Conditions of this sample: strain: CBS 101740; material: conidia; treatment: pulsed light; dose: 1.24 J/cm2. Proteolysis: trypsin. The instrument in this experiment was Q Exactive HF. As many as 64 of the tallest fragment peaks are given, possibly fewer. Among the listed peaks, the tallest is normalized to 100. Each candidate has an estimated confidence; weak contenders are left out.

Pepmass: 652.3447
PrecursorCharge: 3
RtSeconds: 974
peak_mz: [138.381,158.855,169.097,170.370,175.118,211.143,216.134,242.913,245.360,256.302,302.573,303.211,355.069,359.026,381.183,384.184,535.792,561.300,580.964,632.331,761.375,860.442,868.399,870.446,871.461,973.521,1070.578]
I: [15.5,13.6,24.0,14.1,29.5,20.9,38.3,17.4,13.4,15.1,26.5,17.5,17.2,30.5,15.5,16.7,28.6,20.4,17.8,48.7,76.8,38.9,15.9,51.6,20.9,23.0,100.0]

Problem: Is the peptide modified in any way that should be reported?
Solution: No, none.

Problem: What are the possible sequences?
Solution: SKPAAGSTNAPLVEAEEKR, probability 0.99

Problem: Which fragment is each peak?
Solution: y(1) = 175.12, y(2) = 303.21, y(4) = 561.30, y(5) = 632.33, y(6) = 761.38, y(7) = 860.44, y(8) = 973.52, y(9) = 1070.58, y(9)^2 = 535.79, y(17)^2 = 870.45, b(2) = 216.13, internal PA = 169.10, internal PL = 211.14, internal TNAP = 384.18

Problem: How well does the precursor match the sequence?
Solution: Compared with the calculated m/z (652.3446), the error amounts to +0.2 ppm.